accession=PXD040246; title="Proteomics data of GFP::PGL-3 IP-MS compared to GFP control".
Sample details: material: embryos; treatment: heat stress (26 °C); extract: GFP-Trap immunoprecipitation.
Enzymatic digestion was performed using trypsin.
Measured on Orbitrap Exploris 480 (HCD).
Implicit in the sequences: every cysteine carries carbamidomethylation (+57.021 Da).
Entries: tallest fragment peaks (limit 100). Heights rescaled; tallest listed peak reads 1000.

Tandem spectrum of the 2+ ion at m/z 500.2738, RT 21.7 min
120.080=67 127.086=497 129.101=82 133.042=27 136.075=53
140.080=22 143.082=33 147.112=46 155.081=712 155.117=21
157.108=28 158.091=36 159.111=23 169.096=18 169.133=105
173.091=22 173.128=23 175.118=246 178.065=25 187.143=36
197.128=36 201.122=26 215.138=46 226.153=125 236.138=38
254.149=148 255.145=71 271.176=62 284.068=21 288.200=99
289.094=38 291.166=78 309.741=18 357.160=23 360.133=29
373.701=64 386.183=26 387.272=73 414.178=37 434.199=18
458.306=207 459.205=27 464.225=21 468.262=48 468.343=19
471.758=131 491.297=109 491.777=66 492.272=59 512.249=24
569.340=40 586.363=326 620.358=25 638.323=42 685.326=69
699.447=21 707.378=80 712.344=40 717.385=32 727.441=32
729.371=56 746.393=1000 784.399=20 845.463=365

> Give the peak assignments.
y_1+ +R (175.118), y_2+ +I (288.200), y_3+ +V (387.272), y_4+ +A (458.306), y_5+ +Q (586.363), y_6+ +C (746.393), y_6++ (373.701), y_7+ +V (845.463), y_8++ +P (471.758), b_2+ +GP (155.081), b_3+ +V (254.149), b_4+ +C (414.178), b_7+ +QAV (712.344), y_1-H2O+ (157.108), y_1-NH3+ (158.091), y_2-NH3+ (271.176), y_5-NH3+ (569.340), y_6-NH3+ (729.371), b_3-H2O+ (236.138), a_2+ (127.086), a_3+ (226.153), a_4+ (386.183), PV-CO internal (169.133), PV internal (197.128), CQ internal (289.094), CQA internal (360.133), C(cam) immonium (133.042)

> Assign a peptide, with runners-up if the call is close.
* GPVCQAVIR - secure

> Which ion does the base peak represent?
The identity of the m/z 746.393 peak is y_6+: the last 6 residues (CQAVIR), charge 1+.

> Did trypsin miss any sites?
No.

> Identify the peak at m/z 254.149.
m/z 254.149 is assigned as b_3+, that is, the first 3 residues (GPV), charge 1+.